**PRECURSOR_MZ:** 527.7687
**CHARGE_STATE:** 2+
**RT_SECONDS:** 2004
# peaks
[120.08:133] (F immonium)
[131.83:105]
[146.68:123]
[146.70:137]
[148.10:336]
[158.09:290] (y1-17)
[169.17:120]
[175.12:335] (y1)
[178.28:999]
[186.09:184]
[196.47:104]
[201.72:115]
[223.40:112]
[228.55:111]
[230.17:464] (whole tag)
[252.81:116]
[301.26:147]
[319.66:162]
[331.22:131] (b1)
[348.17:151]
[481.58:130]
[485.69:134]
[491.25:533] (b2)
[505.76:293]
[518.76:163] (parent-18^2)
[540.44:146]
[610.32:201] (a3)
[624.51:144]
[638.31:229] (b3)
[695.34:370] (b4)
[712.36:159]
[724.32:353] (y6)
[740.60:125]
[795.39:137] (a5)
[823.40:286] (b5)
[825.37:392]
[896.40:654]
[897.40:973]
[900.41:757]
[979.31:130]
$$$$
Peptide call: [+229.1629]-TC[+57.0215]FGQGR [very strong]
Modified residues: a TMT 6/10/11-plex tag on the N-terminus and carbamidomethylation on C2
Molecular formula: C41[13C]4H72N13[15N]O13S
Mass error: -0.0 ppm
Matched intensity: 34%
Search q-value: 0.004
Stretches of unproven order: none

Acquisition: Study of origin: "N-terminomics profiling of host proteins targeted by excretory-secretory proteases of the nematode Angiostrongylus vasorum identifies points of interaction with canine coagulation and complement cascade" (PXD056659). The study's record names Canis lupus familiaris and Angiostrongylus vasorum. Sample conditions: material: serum; health: healthy; tmt channels: Angiostrongylus vasorum ESP-treated and PBS control, 5 dogs each; extract: post-polymer N-terminal peptides (TAILS). The digestion used trypsin. Which instrument and fragmentation? Orbitrap Fusion Lumos and HCD.